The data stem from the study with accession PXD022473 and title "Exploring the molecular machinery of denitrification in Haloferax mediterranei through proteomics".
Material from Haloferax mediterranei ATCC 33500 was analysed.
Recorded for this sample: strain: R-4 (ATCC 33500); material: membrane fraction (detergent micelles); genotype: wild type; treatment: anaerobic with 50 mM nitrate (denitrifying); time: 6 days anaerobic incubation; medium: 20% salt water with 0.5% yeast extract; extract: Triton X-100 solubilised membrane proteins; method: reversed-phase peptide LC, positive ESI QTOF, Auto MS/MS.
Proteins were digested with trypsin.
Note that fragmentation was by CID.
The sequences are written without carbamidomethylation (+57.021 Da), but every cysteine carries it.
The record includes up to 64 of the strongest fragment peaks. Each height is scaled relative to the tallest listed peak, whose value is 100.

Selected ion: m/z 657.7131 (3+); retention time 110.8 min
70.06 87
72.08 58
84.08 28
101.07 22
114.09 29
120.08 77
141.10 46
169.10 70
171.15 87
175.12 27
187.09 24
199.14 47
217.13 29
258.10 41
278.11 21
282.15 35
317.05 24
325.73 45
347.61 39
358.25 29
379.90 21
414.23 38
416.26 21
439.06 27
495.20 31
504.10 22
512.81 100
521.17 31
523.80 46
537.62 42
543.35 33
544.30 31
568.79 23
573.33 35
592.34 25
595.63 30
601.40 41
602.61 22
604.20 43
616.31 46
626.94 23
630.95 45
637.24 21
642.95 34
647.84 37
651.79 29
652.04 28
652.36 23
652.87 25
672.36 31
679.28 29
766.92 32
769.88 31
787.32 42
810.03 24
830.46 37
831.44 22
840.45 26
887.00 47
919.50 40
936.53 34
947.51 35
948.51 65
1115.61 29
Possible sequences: not identified